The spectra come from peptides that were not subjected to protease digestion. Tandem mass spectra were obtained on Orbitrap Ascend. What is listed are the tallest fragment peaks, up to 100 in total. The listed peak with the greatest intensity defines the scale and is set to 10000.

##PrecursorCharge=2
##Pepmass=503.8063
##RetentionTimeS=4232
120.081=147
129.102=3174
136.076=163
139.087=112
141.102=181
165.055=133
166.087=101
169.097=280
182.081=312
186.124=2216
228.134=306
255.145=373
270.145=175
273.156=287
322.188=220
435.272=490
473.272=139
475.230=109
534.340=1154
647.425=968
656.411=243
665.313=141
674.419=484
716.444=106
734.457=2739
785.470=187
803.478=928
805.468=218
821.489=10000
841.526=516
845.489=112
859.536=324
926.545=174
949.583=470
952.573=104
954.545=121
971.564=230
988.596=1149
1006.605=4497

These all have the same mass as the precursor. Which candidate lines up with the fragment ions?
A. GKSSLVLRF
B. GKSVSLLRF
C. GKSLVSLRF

Answer: A, GKSSLVLRF.

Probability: 0.99
Peak annotations: y1 +F = 166.09; y2 +R = 322.19; y3 +L = 435.27; y4 +V = 534.34; y5 +L = 647.43; y6 +S = 734.46; y7 +S = 821.49; y8 +K = 949.58; b2 +GK = 186.12; b3 +S = 273.16; b5 +SL = 473.27; b8 +VLR = 841.53; y6-H2O = 716.44; y7-H2O = 803.48; b2-NH3 = 169.10; b3-H2O = 255.15; b5-H2O++ = 228.13; parent = 1006.61; imm F = 120.08